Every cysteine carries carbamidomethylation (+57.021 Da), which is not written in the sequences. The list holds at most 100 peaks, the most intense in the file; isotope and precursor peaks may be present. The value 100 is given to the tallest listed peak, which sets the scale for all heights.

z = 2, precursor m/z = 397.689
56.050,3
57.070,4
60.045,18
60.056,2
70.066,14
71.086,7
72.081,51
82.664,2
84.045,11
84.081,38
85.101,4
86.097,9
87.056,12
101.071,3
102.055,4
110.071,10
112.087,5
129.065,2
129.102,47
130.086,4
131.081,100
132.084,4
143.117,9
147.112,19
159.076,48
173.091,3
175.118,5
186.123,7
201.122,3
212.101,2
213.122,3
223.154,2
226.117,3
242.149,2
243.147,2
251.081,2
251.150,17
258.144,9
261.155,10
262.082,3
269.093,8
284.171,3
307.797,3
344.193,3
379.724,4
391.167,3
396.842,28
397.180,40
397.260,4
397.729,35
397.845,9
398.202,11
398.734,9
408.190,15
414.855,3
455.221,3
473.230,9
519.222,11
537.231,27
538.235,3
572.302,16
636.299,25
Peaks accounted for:
147.112 → y1 +K
261.155 → y2 +N
408.190 → y3 +M[Oxidation]
537.231 → y4 +E
636.299 → y5 +V
159.076 → b2 +SA
258.144 → b3 +V
129.102 → y1-H2O
130.086 → y1-NH3
243.147 → y2-H2O
344.193 → y3-CH4SO
391.167 → y3-NH3
473.230 → y4-CH4SO
519.222 → y4-H2O
572.302 → y5-CH4SO
60.045 → a1
131.081 → a2
262.082 → internal-M[Oxidation]N
72.081 → immonium V
84.045 → immonium E-H2O
84.081 → immonium K-NH3
87.056 → immonium N
102.055 → immonium E
132.084 → a2+i
538.235 → y4+i
Proposed peptide: SAVEM[Oxidation]NK
Confidence in the match: 0.99
Other candidates: none found
Formula: C31H55N9O13S | Theoretical neutral mass: 793.3640 Da | Bond coverage: 5 of 6

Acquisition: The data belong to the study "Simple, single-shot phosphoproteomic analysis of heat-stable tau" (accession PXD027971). Organisms in this study: Macaca mulatta and Rattus norvegicus. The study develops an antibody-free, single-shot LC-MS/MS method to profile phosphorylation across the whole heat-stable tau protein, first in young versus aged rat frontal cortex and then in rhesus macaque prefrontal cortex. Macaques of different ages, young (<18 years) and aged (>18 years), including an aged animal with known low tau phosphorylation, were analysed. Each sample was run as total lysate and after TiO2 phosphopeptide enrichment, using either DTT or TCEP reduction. Digested with trypsin. Recorded on Q Exactive.